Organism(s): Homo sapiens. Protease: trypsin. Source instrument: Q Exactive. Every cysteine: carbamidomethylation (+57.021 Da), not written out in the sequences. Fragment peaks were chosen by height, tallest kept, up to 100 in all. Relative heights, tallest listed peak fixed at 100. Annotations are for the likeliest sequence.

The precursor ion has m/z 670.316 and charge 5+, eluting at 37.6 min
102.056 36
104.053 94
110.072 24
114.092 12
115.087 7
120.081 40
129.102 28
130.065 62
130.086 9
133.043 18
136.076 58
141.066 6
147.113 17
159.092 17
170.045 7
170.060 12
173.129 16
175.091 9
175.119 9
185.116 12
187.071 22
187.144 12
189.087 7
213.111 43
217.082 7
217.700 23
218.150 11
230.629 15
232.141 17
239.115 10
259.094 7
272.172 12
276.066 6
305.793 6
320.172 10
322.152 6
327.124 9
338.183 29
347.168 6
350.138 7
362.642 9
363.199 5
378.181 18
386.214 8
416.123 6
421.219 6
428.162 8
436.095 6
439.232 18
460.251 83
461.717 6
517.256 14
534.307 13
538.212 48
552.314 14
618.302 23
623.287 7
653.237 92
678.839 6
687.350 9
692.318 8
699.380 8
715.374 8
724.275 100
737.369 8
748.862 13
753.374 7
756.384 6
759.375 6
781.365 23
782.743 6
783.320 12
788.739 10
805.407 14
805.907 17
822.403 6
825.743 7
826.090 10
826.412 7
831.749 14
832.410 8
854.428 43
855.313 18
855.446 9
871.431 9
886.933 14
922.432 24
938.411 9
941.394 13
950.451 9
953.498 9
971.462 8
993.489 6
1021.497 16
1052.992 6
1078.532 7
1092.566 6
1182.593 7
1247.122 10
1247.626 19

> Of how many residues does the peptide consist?
Residues: 29.

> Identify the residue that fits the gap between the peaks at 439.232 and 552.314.
Gap 113.082: leucine or isoleucine (L/I), residue mass 113.084.

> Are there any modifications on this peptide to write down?
No, nothing to report.

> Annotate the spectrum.
ion	m/z
immonium E	102.06
immonium M	104.05
immonium H	110.07
immonium F	120.08
y1-H2O	129.10
y1-NH3	130.09
immonium C(cam)	133.04
immonium Y	136.08
y1	147.11
a2	173.13
GE internal	187.07
y2	218.15
HT internal	239.12
DC internal	276.07
b3-H2O	320.17
y5++	327.12
b3	338.18
YGE internal	350.14
y6++	362.64
y3	378.18
b4-H2O	421.22
y7++	428.16
DCC internal	436.10
b4	439.23
b5-H2O	534.31
y4	538.21
b5	552.31
y5	653.24
b12-NH3++	678.84
b12++	687.35
b6	699.38
b19+++	715.37
y6	724.28
b21+++	788.74
b22+++	831.75
y7	855.31
b8	871.43
y16++	938.41
b21++	1182.59
b22++	1247.12
b22++ iso1	1247.63

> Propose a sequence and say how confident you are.
1. SLHTLFGDKLCTVATLRETYGEMADCCAK [0.99]

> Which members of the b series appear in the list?
b3, b4, b5, b6, b8, b12, b19, b21 and b22.

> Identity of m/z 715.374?
The peak at m/z 715.374 is b19+++: the first 19 residues (SLHTLFGDKLCTVATLRET), charge 3+.

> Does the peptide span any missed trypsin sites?
2 found, after K9 and R17.